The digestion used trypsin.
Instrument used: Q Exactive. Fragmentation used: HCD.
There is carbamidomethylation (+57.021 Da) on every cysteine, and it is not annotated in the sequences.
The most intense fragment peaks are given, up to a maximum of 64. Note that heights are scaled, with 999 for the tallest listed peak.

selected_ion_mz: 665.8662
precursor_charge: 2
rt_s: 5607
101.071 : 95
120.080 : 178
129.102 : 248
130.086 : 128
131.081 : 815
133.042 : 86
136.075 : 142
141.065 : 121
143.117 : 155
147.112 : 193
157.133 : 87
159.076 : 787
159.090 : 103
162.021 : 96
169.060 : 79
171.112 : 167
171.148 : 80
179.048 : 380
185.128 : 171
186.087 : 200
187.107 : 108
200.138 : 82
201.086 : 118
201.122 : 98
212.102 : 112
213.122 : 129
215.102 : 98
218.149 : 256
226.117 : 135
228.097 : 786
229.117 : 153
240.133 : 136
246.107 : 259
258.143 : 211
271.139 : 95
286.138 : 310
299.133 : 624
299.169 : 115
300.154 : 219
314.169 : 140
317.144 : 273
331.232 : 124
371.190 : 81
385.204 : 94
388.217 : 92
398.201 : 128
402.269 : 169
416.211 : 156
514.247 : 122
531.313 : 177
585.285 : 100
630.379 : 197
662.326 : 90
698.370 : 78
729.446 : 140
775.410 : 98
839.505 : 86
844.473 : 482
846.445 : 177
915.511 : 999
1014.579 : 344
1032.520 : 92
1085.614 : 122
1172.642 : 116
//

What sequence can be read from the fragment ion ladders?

Charge 2+ and m/z 665.8662 put the neutral mass of the precursor at 1329.718 Da.

The y-ion series, read from the C-terminus, with a start of 19.018 (water plus a proton):
y1 147.112: +128.094 = K
y2 218.149: +71.037 = A
y3 331.232: +113.083 = L/I
y4 402.269: +71.037 = A
y5 531.313: +129.044 = E
y6 630.379: +99.066 = V
y7 729.446: +99.067 = V
y8 844.473: +115.027 = D
y9 915.511: +71.038 = A
y10 1014.579: +99.068 = V
y11 1085.614: +71.035 = A
y12 1172.642: +87.028 = S
What is left from the last y ion to MH+: 158.08 = a gap that fits A + S, or G + T (order open)

b ladder (N-terminus first), start = proton (1.007):
b2 159.076: +158.069 = a gap that fits A + S, or G + T (order open)
b3 246.107: +87.031 = S
b4 317.144: +71.037 = A
b5 416.211: +99.067 = V

Reading, N- to C-terminus: [gap 158.069]SAVADVVEALAK (unresolved stretches are given as masses). L stands for leucine or isoleucine, which have the same mass.

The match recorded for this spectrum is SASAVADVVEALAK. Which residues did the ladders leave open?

- SA: calculated 158.069, observed 158.069
Whole peptide: calculated 1329.714 Da, measured 1329.718.

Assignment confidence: 99%
Labelled peaks: 129.102 = y_1-H2O+, 130.086 = y_1-NH3+, 131.081 = a_2+, 141.065 = b_2-H2O+, 143.117 = int(AV-CO), 147.112 = y_1+, 157.133 = int(AL-CO), 159.076 = b_2+, 171.112 = int(AV), 185.128 = int(AL), 187.107 = int(DV-CO), 200.138 = y_2-H2O+, 201.086 = int(EA), 201.122 = y_2-NH3+, 215.102 = int(DV), 218.149 = y_2+, 228.097 = b_3-H2O+, 229.117 = int(VE), 240.133 = int(SAV-H2O), 246.107 = b_3+, 258.143 = int(SAV), 286.138 = int(VAD), 299.133 = b_4-H2O+, 300.154 = int(VEA), 314.169 = int(DVV), 317.144 = b_4+, 331.232 = y_3+, 385.204 = int(VADV), 388.217 = a_5+, 398.201 = b_5-H2O+, 402.269 = y_4+, 416.211 = b_5+, 531.313 = y_5+, 630.379 = y_6+, 729.446 = y_7+, 844.473 = y_8+, 915.511 = y_9+, 1014.579 = y_10+, 1085.614 = y_11+, 1172.642 = y_12+